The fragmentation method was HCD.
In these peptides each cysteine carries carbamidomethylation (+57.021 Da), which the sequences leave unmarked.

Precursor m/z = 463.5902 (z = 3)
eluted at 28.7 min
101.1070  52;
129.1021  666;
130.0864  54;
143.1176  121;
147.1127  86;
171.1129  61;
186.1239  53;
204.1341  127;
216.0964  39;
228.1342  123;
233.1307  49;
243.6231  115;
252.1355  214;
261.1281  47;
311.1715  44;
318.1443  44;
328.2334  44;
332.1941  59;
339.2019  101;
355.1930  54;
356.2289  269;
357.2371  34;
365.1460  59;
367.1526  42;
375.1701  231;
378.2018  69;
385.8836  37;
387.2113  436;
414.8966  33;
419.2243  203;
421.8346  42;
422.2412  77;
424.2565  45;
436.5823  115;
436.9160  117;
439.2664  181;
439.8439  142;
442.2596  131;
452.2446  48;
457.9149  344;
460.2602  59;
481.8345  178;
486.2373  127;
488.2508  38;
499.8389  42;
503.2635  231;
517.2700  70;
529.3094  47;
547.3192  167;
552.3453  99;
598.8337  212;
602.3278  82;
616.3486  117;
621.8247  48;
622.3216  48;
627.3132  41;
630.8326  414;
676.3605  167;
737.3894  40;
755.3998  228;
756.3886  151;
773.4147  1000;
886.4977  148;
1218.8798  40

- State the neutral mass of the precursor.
  1387.749 Da, the result of (m/z minus 1.00728) times 3.

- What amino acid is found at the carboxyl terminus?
  Lysine, i.e. K.

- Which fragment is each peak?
  147.1127 y1; 204.1341 y2; 332.1941 y3; 419.2243 y4; 547.3192 y5; 676.3605 y6; 773.4147 y7; 387.2113 y7^2+; 886.4977 y8; 517.2700 y9^2+; 602.3278 y11^2+; 630.8326 y12^2+; 186.1239 b2; 356.2289 b4; 503.2635 b5; 252.1355 b5^2+; 616.3486 b6; 621.8247 b12^2+; 129.1021 y1-18; 130.0864 y1-17; 529.3094 y5-18; 755.3998 y7-18; 756.3886 y7-17; 378.2018 y7-18^2+; 598.8337 y12-64^2+; 622.3216 y12-17^2+; 339.2019 b4-17; 439.2664 b5-64; 486.2373 b5-17; 243.6231 b5-17^2+; 101.1070 a1; 328.2334 a4; 442.2596 parent-64^3+; 457.9149 parent-17^3+; 143.1176 int GI-28; 171.1129 int GI; 216.0964 int SQ; 228.1342 int GGI; 233.1307 int IM[Oxidation]-28; 261.1281 int IM[Oxidation]; 375.1701 int GGIM[Oxidation]; 627.3132 int PEKSQG

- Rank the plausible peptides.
  KGGIM[Oxidation]LPEKSQGK - 0.99